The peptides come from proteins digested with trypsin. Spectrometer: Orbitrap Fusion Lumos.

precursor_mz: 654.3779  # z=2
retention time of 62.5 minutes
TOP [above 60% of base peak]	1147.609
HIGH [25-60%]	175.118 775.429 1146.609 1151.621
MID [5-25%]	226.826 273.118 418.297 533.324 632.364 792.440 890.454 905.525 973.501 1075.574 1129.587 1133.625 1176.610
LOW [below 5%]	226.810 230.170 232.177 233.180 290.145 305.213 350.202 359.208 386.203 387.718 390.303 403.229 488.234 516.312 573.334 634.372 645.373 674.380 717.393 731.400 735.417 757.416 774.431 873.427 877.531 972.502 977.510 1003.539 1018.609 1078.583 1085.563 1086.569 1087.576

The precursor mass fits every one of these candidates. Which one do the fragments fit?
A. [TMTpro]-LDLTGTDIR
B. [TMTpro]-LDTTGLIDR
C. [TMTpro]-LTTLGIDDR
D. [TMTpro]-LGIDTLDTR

Selected: B, [TMTpro]-LDTTGLIDR. b and y ions with a match: 8 for A, 16 for B, 6 for C and 4 for D.

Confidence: high
Peak labels:
y7	775.429
y1	175.118
b5	792.440
b2	533.324
b6	905.525
b8	1133.625
y8	890.454
b1	418.297
y2-NH3	273.118
precursor-H2O++	645.373
a1	390.303
a6	877.531
y6	674.380
y5	573.334
b7	1018.609
b3	634.372
intact tag	305.213
b4	735.417
y3-NH3	386.203
y2	290.145
y7-H2O	757.416
y3	403.229
y8-NH3	873.427
b5-H2O	774.431
y4	516.312